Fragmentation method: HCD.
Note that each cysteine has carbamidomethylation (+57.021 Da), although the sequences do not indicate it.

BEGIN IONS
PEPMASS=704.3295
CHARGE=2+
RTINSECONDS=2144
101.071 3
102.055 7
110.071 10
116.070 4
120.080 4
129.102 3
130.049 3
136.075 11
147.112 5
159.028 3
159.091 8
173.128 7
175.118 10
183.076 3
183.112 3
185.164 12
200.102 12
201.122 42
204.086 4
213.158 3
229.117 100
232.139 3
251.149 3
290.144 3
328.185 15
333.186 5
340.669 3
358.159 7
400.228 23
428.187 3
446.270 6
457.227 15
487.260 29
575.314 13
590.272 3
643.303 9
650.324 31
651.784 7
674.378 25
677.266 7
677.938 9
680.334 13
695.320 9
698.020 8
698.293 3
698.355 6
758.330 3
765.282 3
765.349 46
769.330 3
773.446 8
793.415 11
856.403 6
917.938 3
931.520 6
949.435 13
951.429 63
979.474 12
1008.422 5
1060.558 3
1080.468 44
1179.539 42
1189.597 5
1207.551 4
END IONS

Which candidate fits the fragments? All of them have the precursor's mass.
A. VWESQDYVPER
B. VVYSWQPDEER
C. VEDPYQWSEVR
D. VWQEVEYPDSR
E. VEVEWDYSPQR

Chosen: E (VEVEWDYSPQR).

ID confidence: 99%
Fragment assignments: 101.071: imm. Q; 102.055: imm. E; 136.075: imm. Y; 159.091: imm. W; 175.118: y1; 201.122: a2; 229.117: b2; 328.185: b3; 358.159: EVE internal; 400.228: y3; 457.227: b4; 487.260: y4; 590.272: y9(2+); 643.303: b5; 650.324: y5; 695.320: p-18(2+); 758.330: b6; 765.349: y6; 951.429: y7; 1008.422: b8; 1080.468: y8; 1179.539: y9